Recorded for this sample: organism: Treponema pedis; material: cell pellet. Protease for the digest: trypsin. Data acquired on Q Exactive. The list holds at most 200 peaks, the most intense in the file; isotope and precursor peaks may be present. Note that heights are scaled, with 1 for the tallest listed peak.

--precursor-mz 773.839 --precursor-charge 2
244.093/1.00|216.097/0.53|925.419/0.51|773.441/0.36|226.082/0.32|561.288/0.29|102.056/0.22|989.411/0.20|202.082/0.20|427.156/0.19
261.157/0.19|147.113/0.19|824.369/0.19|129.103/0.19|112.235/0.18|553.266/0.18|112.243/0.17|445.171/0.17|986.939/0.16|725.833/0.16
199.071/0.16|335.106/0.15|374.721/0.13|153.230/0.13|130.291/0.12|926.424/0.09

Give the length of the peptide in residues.
13 residues long.

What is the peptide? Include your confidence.
NENSITTSM[Oxidation]EYNK
ID confidence: 99%
Not ruled out: none

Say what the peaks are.
  102.056 E immonium
  129.103 y1-H2O
  147.113 y1
  202.082 internal NS
  216.097 a2
  226.082 b2-H2O
  244.093 b2
  261.157 y2
  427.156 b4-H2O
  445.171 b4
  553.266 y4
  989.411 y8

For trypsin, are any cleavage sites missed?
No missed cleavages.

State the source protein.
Urocanate hydratase (hutU, S5ZXF6, Treponema pedis), residues 634 to 646.

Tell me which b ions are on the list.
b2 and b4.